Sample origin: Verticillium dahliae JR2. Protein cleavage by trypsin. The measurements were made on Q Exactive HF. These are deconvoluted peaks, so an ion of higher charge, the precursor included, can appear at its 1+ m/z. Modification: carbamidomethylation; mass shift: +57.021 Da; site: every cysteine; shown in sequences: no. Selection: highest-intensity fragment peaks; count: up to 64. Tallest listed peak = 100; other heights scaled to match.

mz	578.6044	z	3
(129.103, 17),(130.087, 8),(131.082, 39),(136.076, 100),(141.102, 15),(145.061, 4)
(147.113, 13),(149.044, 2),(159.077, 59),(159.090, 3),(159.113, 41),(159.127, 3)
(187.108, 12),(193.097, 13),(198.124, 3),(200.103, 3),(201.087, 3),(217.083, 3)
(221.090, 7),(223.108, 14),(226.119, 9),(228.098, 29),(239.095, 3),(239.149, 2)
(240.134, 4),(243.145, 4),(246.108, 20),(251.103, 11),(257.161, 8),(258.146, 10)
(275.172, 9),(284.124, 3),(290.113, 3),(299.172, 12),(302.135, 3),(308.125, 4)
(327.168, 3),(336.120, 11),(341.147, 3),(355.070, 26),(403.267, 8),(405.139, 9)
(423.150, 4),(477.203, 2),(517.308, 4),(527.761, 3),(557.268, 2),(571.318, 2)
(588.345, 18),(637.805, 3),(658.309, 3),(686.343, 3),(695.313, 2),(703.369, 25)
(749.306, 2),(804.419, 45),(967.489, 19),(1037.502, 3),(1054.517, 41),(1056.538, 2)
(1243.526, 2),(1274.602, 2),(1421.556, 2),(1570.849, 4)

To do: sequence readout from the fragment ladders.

The precursor at m/z 578.6044, charge 3+, has a neutral mass of 1732.791 Da.

The y ions, taken from the C-terminus, build up from water plus a proton (19.018):
y1 147.113: +128.095 = K
y2 275.172: +128.059 = Q
y3 403.267: +128.095 = K
y4 517.308: +114.041 = N
y5 588.345: +71.037 = A
y6 703.369: +115.024 = D
y7 804.419: +101.050 = T
y8 967.489: +163.070 = Y
y9 1054.517: +87.028 = S
y11 1274.602: +220.085 = a gap that fits G + Y (order open)
The gap from the last y ion to the whole peptide (MH+) is 459.20, which corresponds to unidentified residues

Stepping through the b ions from the N-terminus, beginning from a proton (1.007):
b2 159.077: +158.070 = a gap that fits A + S, or G + T (order open)
b3 246.108: +87.031 = S

Across the two ladders, b 246.108 to the complement of y 1274.602: 214.10 = a gap that fits D + V (order open)

So far the sequence reads <158.070>S<214.10><220.085>SYTDANKQK, with masses in place of the unread parts.

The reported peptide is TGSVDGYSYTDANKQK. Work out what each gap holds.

158.070 Da is TG, whose residues add up to 158.069.
214.10 Da is VD, whose residues add up to 214.095.
220.085 Da is GY, whose residues add up to 220.085.
The peptide's calculated mass is 1732.790 Da.

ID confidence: confident, 99%
Labelled peaks: 129.103: y1-H2O, 130.087: y1-NH3, 131.082: a2, 136.076: Y immonium, 145.061: int. GS, 147.113: y1, 159.077: b2, 159.113: int. SV-CO, 187.108: int. SV, 193.097: int. GY-CO, 217.083: int. TD, 221.090: int. GY, 223.108: int. YS-CO, 228.098: b3-H2O, 243.145: int. NK, 246.108: b3, 251.103: int. YS, 257.161: y2-H2O, 258.146: y2-NH3, 275.172: y2, 284.124: int. SVD-H2O, 290.113: int. GYS-H2O, 302.135: int. SVD, 308.125: int. GYS, 327.168: b4-H2O, 336.120: int. DGY, 403.267: y3, 423.150: int. DGYS, 517.308: y4, 527.761: y9^2+, 571.318: y5-NH3, 588.345: y5, 637.805: y11^2+, 686.343: y6-NH3, 695.313: y12^2+, 703.369: y6, 749.306: b8-H2O, 804.419: y7, 967.489: y8, 1037.502: y9-NH3, 1054.517: y9, 1274.602: y11